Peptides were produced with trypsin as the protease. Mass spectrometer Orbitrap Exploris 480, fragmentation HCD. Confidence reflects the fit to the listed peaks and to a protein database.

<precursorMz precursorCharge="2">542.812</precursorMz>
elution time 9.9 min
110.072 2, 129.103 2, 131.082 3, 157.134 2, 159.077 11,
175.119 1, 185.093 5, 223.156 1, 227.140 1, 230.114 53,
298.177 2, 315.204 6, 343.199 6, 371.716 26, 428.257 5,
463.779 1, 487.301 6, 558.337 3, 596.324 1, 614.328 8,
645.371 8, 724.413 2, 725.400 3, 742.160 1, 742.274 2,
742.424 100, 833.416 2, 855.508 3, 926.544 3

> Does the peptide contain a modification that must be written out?
Modifications to report: none.

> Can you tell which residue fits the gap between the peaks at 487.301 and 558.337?
gap=71.036; residue=alanine (A); residue mass=71.037

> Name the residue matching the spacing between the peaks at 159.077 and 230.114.
Observed 71.037, residue mass 71.037, matched to alanine (A).

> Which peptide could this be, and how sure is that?
SAALPSAPSRK, probability 0.99

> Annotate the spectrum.
129.103 -> y1-H2O, 131.082 -> a2, 159.077 -> b2, 185.093 -> PS internal, 230.114 -> b3, 298.177 -> LPS internal, 315.204 -> a4, 343.199 -> b4, 371.716 -> y7++, 428.257 -> y8++, 463.779 -> y9++, 487.301 -> y4, 558.337 -> y5, 645.371 -> y6, 724.413 -> y7-H2O, 725.400 -> y7-NH3, 742.424 -> y7, 855.508 -> y8, 926.544 -> y9

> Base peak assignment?
The ion at m/z 742.424 is y7, corresponding to the last 7 residues (PSAPSRK), charge 1+.